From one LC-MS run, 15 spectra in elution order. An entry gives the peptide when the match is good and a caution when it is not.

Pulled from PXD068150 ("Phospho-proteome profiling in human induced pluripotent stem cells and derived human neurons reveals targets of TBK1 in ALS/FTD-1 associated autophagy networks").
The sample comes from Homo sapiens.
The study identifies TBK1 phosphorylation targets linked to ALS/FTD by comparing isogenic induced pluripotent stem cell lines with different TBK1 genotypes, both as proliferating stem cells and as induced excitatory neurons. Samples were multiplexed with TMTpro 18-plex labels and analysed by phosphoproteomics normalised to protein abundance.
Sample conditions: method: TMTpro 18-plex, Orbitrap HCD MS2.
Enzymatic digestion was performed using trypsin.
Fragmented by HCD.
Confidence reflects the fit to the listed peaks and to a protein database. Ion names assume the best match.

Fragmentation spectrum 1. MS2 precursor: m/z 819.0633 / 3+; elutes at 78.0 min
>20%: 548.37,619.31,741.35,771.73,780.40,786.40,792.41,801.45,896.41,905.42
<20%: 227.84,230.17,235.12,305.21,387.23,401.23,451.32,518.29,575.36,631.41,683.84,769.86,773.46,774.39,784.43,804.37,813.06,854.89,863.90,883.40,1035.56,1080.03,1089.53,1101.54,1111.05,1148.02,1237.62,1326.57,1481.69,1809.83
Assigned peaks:
| m/z | ion |
|---|---|
| 548.37 | y2 |
| 786.40 | precursor-H3PO4+++ |
| 905.42 | b14-H3PO4++ |
| 741.35 | b10++ |
| 619.31 | b8++ |
| 801.45 | b4 |
| 451.32 | y1 |
| 518.29 | b6++ |
| 401.23 | b4++ |
| 1481.69 | b10 |
| 631.41 | y3-H2O |
| 235.12 | int. PH |
| 773.46 | a4 |
| 784.43 | b4-NH3 |
| 813.06 | precursor-H2O+++ |
| 305.21 | whole tag |
| 769.86 | b11++ |
| 1237.62 | b8 |
| 1809.83 | b14-H3PO4 |
| 854.89 | b13-H3PO4++ |
| 804.37 | b12-H3PO4++ |
| 683.84 | b9++ |
| 1035.56 | b6 |
| 575.36 | b2 |
Possible peptides:
* [TMTpro]-NRPEPHSDEN[Deamidated]GS[Phospho]TTPK[TMTpro] (prob. 80%)
* other (prob. 20%)

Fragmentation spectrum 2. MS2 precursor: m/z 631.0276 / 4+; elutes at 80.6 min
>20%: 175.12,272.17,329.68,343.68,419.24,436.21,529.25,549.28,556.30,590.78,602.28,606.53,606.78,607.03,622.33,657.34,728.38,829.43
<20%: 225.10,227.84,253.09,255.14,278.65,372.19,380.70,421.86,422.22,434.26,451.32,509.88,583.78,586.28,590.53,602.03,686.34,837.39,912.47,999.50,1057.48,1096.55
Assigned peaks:
| m/z | ion |
|---|---|
| 549.28 | b2 |
| 657.34 | y5 |
| 556.30 | y4 |
| 419.24 | y3 |
| 606.78 | precursor-H3PO4++++ isotope |
| 272.17 | y2 |
| 829.43 | y7 |
| 728.38 | y6 |
| 529.25 | b7++ |
| 175.12 | y1 |
| 343.68 | b3++ |
| 607.03 | precursor-H3PO4++++ 2nd isotope |
| 606.53 | precursor-H3PO4++++ |
| 436.21 | b5++ |
| 255.14 | y2-NH3 |
| 253.09 | int. N[Deamidated]H |
| 278.65 | y4++ |
| 372.19 | b4++ |
| 434.26 | b1 |
| 1096.55 | y10-CH4SO |
| 912.47 | y8-CH4SO |
| 1057.48 | b7 |
| 225.10 | int. N[Deamidated]H-CO |
| 686.34 | b3 |
| 999.50 | y9-CH4SO |
Possible peptides:
* [TMTpro]-EN[Deamidated]HGQADHS[Phospho]PSM[Oxidation]TATHFPR (prob. 90%)

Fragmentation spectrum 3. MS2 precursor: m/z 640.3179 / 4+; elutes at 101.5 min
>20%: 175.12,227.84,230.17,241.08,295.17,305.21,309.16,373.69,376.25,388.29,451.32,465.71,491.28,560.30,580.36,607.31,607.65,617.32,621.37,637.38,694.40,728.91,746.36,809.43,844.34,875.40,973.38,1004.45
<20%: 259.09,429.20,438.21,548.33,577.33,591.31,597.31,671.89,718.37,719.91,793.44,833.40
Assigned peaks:
| m/z | ion |
|---|---|
| 746.36 | b5-H3PO4 |
| 617.32 | b4-H3PO4 |
| 451.32 | y1 |
| 694.40 | y4 |
| 305.21 | whole tag |
| 809.43 | y5 |
| 844.34 | b5 |
| 621.37 | y6++ |
| 875.40 | b10++ |
| 376.25 | b1 |
| 637.38 | y3 |
| 241.08 | int. EE-H2O |
| 728.91 | y8++ |
| 580.36 | y2 |
| 973.38 | b6 |
| 560.30 | b3-H3PO4 |
| 491.28 | b2 |
| 1004.45 | b7-H3PO4 |
| 671.89 | y7++ |
| 548.33 | int. K[TMTpro]N[Deamidated] |
| 259.09 | int. EE |
| 793.44 | y9++ |
| 719.91 | y8-H2O++ |
Possible peptides:
* [TMTpro]-ADS[Phospho]GEEENTK[TMTpro]N[Deamidated]GGEK[TMTpro] (prob. 90%)

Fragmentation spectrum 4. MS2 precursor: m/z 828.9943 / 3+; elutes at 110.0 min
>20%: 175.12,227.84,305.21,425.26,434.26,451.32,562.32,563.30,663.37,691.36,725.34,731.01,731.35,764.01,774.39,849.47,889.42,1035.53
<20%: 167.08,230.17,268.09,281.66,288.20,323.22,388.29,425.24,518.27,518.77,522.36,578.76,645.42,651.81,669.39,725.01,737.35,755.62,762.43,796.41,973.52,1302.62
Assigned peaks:
| m/z | ion |
|---|---|
| 175.12 | y1 |
| 663.37 | y5 |
| 425.26 | y3 |
| 849.47 | y7 |
| 562.32 | y4 |
| 691.36 | b3 |
| 563.30 | b2 |
| 434.26 | b1 |
| 1035.53 | y9 |
| 774.39 | b4-H3PO4 |
| 305.21 | whole tag |
| 889.42 | b5-H3PO4 |
| 288.20 | y2 |
| 762.43 | y6 |
| 518.77 | y9++ isotope |
| 518.27 | y9++ |
| 425.24 | y7++ |
| 281.66 | y4++ |
Possible peptides:
* [TMTpro]-EEQT[Phospho]DT[Phospho]S[Phospho]DGESVTHHIR (prob. 95%)

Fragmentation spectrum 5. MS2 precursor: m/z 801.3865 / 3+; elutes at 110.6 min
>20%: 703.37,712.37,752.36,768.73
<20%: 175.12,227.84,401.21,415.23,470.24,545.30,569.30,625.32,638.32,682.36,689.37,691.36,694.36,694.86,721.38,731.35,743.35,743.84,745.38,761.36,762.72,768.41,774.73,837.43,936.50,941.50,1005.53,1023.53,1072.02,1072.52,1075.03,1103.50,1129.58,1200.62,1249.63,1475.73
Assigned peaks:
| m/z | ion |
|---|---|
| 768.73 | precursor-H3PO4+++ |
| 941.50 | y8 |
| 175.12 | y1 |
| 694.86 | y13++ |
| 415.23 | b5-H3PO4++ |
| 745.38 | y6 |
| 1475.73 | y14 |
| 1129.58 | y10 |
| 1200.62 | y11 |
| 545.30 | y4 |
Possible peptides:
* [TMTpro]-RS[Phospho]PSDSSTASTPVAEQIER (prob. 65%)
* [TMTpro]-RSPS[Phospho]DSSTASTPVAEQIER (prob. 25%)
The peaks do not settle the modification site.

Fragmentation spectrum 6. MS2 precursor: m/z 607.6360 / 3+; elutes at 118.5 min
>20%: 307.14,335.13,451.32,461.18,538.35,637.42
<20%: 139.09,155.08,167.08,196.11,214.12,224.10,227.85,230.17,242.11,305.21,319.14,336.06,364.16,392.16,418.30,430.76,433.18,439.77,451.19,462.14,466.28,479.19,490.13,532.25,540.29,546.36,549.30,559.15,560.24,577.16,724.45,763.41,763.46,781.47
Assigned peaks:
| m/z | ion |
|---|---|
| 763.41 | y7 |
| 466.28 | y4 |
| 546.36 | b2 |
| 305.21 | whole tag |
| 418.30 | b1 |
Possible peptides:
* [TMTpro]-LQS[Phospho]SQEPEAPPPR as its M+1 isotope (prob. 20%)
* [TMTpro]-LQSS[Phospho]QEPEAPPPR as its M+1 isotope (prob. 10%)
* [TMTpro]-FEFSHS[Phospho]YSK[TMTpro] as its M+1 isotope (prob. 5%)
* other (prob. 65%)

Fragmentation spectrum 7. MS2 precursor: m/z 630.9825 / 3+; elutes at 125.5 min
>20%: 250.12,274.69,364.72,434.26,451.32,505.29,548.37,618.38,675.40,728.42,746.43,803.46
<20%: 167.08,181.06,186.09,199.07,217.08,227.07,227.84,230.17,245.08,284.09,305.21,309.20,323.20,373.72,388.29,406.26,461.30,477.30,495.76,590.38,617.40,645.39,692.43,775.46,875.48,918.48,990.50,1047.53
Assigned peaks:
| m/z | ion |
|---|---|
| 505.29 | b2 |
| 618.38 | b3 |
| 451.32 | y1 |
| 548.37 | y2 |
| 434.26 | b1 |
| 675.40 | b4 |
| 803.46 | b5 |
| 746.43 | y4-H3PO4 |
| 274.69 | y2++ |
| 305.21 | whole tag |
| 1047.53 | b7 |
| 590.38 | a3 |
| 217.08 | int. N[Deamidated]E-CO |
| 990.50 | y6-H3PO4 |
| 775.46 | a5 |
| 617.40 | y3-H3PO4 |
| 186.09 | int. GQ |
| 477.30 | a2 |
| 918.48 | b6 |
| 245.08 | int. N[Deamidated]E |
| 309.20 | y3-H3PO4++ |
| 495.76 | y6-H3PO4++ |
| 373.72 | y4-H3PO4++ |
| 406.26 | a1 |
| 227.07 | int. N[Deamidated]E-H2O |
| 875.48 | y5-H3PO4 |
Possible peptides:
* [TMTpro]-EALGQN[Deamidated]EES[Phospho]PK[TMTpro] (prob. 90%)

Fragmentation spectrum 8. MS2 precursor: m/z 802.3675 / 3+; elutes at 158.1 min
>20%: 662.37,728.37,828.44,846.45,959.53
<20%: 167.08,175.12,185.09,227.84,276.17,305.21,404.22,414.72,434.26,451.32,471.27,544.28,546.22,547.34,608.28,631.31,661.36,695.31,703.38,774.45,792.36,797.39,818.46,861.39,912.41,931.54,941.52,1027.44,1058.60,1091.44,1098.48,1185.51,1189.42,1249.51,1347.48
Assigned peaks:
| m/z | ion |
|---|---|
| 662.37 | b3 |
| 828.44 | b5-H2O |
| 846.45 | b5 |
| 959.53 | b6 |
| 728.37 | y7-CH4SO |
| 792.36 | y7 |
| 434.26 | b1 |
| 167.08 | int. PS-H2O |
| 547.34 | b2 |
| 1091.44 | y10-H3PO4 |
| 1058.60 | b7 |
| 546.22 | y10-H3PO4++ |
| 175.12 | y1 |
| 608.28 | y5 |
| 1249.51 | y12-H3PO4 |
| 931.54 | a6 |
| 1189.42 | y10 |
| 631.31 | y6-CH4SO |
| 544.28 | y5-CH4SO |
| 861.39 | y8-H3PO4 |
| 941.52 | b6-H2O |
| 276.17 | y2 |
| 695.31 | y6 |
| 404.22 | y3 |
| 185.09 | int. PS |
| 818.46 | a5 |
| 1347.48 | y12 |
| 305.21 | whole tag |
Possible peptides:
* [TMTpro]-ELDPSLVSAN[Deamidated]DS[Phospho]PSGM[Oxidation]QTR (prob. 90%)

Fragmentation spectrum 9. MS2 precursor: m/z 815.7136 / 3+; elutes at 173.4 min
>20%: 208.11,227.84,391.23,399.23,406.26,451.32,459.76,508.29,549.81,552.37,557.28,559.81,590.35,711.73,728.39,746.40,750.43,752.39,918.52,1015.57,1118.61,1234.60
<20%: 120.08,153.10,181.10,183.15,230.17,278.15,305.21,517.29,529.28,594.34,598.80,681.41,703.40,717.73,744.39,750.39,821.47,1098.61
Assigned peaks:
| m/z | ion |
|---|---|
| 508.29 | y7-H3PO4++ |
| 746.40 | b5-H3PO4 |
| 406.26 | b1 |
| 557.28 | y7++ |
| 918.52 | y6-H3PO4 |
| 590.35 | b3 |
| 1015.57 | y7-H3PO4 |
| 451.32 | y1 |
| 552.37 | y2 |
| 459.76 | y6-H3PO4++ |
| 750.43 | y4-H3PO4 |
| 752.39 | y11-H3PO4++ |
| 1234.60 | b9-H3PO4 |
| 305.21 | whole tag |
| 821.47 | y5-H3PO4 |
| 598.80 | y8-H3PO4++ |
| 681.41 | y3 |
Possible peptides:
* [TMTpro]-TPSSS[Phospho]PPIT[Phospho]PPAS[Phospho]ETK[TMTpro] (prob. 85%)
* [TMTpro]-TPSS[Phospho]SPPIT[Phospho]PPAS[Phospho]ETK[TMTpro] (prob. 15%)
The peaks do not settle the modification site.

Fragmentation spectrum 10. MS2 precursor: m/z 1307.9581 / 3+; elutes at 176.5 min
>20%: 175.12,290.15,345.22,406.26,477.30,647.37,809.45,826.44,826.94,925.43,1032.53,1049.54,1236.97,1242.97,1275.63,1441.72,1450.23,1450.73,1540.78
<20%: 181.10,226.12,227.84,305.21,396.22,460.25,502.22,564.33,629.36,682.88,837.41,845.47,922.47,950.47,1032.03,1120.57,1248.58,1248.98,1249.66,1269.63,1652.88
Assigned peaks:
| m/z | ion |
|---|---|
| 647.37 | b4-H2O |
| 290.15 | y2 |
| 175.12 | y1 |
| 826.94 | y15++ isotope |
| 925.43 | b6-H2O |
| 826.44 | y15++ |
| 477.30 | b2 |
| 1032.53 | y19++ isotope |
| 406.26 | b1 |
| 502.22 | y4 |
| 305.21 | whole tag |
| 564.33 | b3 |
| 1248.58 | b9-NH3 |
| 845.47 | b6-H3PO4 |
| 1032.03 | y19++ |
| 682.88 | y12++ |
| 396.22 | int. PQVA |
Possible peptides:
* [TMTpro]-TASTPT[Phospho]PPQT[Phospho]GGGLEPQAN[Deamidated]GETPQVAVIVRPDDR (prob. 80%)
* other (prob. 20%)

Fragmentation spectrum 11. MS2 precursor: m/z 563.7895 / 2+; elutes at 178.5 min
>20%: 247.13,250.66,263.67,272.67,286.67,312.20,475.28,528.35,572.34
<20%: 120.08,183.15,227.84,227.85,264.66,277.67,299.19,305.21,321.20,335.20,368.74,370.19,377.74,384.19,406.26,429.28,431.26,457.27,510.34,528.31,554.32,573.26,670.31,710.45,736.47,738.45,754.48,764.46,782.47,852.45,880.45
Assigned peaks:
| m/z | ion |
|---|---|
| 475.28 | b2-H3PO4 |
| 572.34 | b3-H3PO4 |
| 247.13 | y2 |
| 573.26 | b2 |
| 880.45 | b5 |
| 670.31 | b3 |
| 554.32 | y5 |
| 852.45 | a5 |
| 782.47 | b5-H3PO4 |
| 406.26 | b1 |
| 305.21 | whole tag |
Possible peptides:
* [TMTpro]-TS[Phospho]PPLLD (prob. 95%)

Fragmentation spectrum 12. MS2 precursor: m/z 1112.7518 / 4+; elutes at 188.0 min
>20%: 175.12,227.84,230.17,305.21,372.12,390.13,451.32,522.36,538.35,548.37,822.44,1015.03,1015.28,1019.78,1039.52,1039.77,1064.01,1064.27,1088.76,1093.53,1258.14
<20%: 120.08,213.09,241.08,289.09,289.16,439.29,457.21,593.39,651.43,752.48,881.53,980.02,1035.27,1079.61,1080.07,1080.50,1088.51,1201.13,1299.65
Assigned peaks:
| m/z | ion |
|---|---|
| 175.12 | y1 |
| 822.44 | y7 |
| 305.21 | whole tag |
| 289.16 | y2 |
| 980.02 | y17++ |
| 439.29 | b3-H3PO4++ |
Possible peptides:
* [TMTpro]-K[TMTpro]S[Phospho]AS[Phospho]S[Phospho]ES[Phospho]EAENLEAQPQSTVRPEEIPPIPENR (prob. 30%)
* [TMTpro]-K[TMTpro]VSSEDSEDSDFQES[Phospho]GVSEEVSESEDEQRPRTR (prob. 5%)
* other (prob. 65%)
Different peptides fit this precursor.

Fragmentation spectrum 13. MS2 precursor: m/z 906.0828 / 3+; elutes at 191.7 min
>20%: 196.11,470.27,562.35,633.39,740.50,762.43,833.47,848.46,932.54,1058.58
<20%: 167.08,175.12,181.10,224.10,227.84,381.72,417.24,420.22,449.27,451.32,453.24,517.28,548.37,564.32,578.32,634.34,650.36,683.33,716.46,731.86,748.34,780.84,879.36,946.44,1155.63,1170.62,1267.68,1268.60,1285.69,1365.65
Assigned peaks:
| m/z | ion |
|---|---|
| 470.27 | y4 |
| 833.47 | b6 |
| 762.43 | b5 |
| 932.54 | b7 |
| 1058.58 | b9-H3PO4 |
| 633.39 | b4 |
| 562.35 | b3 |
| 848.46 | y8-H3PO4 |
| 650.36 | y6-H3PO4 |
| 946.44 | y8 |
| 1365.65 | y13-H3PO4 |
| 449.27 | b2 |
| 683.33 | y13-H3PO4++ |
| 748.34 | y6 |
| 1155.63 | b10-H3PO4 |
| 731.86 | y14-H3PO4++ |
| 1268.60 | y12-H3PO4 |
| 175.12 | y1 |
| 780.84 | y14++ |
| 453.24 | y4-NH3 |
Possible peptides:
* [TMTpro]-GSLAEAVGS[Phospho]PPPAAT[Phospho]PTPT[Phospho]PPTR (prob. 98%)

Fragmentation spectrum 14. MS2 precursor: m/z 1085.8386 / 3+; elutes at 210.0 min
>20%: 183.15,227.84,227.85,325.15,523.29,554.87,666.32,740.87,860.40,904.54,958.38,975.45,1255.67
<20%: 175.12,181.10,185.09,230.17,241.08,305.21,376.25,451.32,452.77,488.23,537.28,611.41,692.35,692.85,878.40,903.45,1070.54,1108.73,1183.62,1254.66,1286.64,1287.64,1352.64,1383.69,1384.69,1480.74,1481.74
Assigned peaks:
| m/z | ion |
|---|---|
| 975.45 | y9 |
| 860.40 | b6-H3PO4 |
| 958.38 | b6 |
| 325.15 | y6-NH3++ |
| 666.32 | y6 |
| 1255.67 | b10-H3PO4 isotope |
| 740.87 | y14++ |
| 692.85 | y13++ isotope |
| 1384.69 | y13 isotope |
| 1481.74 | y14 isotope |
| 1254.66 | b10-H3PO4 |
| 1480.74 | y14 |
| 488.23 | y9++ |
| 1287.64 | y12 isotope |
| 1352.64 | b10 |
| 1286.64 | y12 |
| 305.21 | whole tag |
| 1070.54 | b8-H3PO4 |
| 1183.62 | b9-H3PO4 |
| 1383.69 | y13 |
| 376.25 | b1 |
| 878.40 | y8 |
| 537.28 | y5 |
| 185.09 | int. PS |
| 692.35 | y13++ |
| 175.12 | y1 |
Possible peptides:
* [TMTpro]-AGS[Phospho]NEDPILAPSGT[Phospho]PPPTIPPDETFGGR as its M+1 isotope (prob. 65%)
* [TMTpro]-AGS[Phospho]NEDPILAPS[Phospho]GTPPPTIPPDETFGGR as its M+1 isotope (prob. 25%)
The peaks do not settle the modification site.

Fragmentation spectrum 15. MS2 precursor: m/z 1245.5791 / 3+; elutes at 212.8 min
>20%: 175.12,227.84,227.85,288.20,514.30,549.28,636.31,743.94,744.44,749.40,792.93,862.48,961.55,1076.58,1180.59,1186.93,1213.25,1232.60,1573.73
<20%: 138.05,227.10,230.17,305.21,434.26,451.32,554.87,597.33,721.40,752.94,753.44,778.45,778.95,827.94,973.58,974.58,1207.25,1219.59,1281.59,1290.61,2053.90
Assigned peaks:
| m/z | ion |
|---|---|
| 514.30 | y4 |
| 744.44 | y13-H3PO4++ isotope |
| 175.12 | y1 |
| 288.20 | y2 |
| 862.48 | b5 |
| 961.55 | b6 |
| 1076.58 | b7 |
| 749.40 | b4 |
| 792.93 | y13++ |
| 743.94 | y13-H3PO4++ |
| 549.28 | b2 |
| 636.31 | b3 |
| 434.26 | b1 |
| 597.33 | y5-H3PO4 |
| 721.40 | a4 |
| 305.21 | whole tag |
| 227.10 | int. PE |
Possible peptides:
* [TMTpro]-EDSILVN[Deamidated]GAC[Carbamidomethyl]S[Phospho]DQSSDSPPILEAIRT[Phospho]PEIR (prob. 85%)
* other (prob. 15%)